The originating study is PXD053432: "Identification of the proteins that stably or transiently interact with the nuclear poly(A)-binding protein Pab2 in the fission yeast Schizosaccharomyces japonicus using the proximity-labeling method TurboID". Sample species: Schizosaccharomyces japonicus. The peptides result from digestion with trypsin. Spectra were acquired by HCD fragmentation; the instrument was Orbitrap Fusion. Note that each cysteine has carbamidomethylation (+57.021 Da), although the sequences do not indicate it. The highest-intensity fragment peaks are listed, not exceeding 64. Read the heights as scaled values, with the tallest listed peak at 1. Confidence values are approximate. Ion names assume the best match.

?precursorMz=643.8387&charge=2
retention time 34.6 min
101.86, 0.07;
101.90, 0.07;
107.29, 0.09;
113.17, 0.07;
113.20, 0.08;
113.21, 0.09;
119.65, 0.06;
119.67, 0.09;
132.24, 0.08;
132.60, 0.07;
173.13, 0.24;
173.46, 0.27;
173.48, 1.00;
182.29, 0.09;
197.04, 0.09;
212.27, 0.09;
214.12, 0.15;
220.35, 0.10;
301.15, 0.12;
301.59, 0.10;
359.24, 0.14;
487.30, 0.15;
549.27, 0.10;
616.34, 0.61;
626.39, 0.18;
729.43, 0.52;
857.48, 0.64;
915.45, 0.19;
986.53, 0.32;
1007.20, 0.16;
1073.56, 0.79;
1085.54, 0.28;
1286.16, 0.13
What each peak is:
1073.56 → y9
857.48 → y7
616.34 → y5
729.43 → y6
986.53 → y8
487.30 → y4
214.12 → b2
359.24 → y3
301.15 → b3
Proposed sequence: VNSEQIEQAIR
Assignment confidence: firm
Formula: C53H91N17O20
Monoisotopic mass: 1285.6626 Da
Intensity explained: 48%
Source protein: BolA domain-containing protein (fra2, B6K2K6)
Position in protein: 2-12
Organism: Schizosaccharomyces japonicus
Order not fixed by the main ion series: V1-N2, A9-R11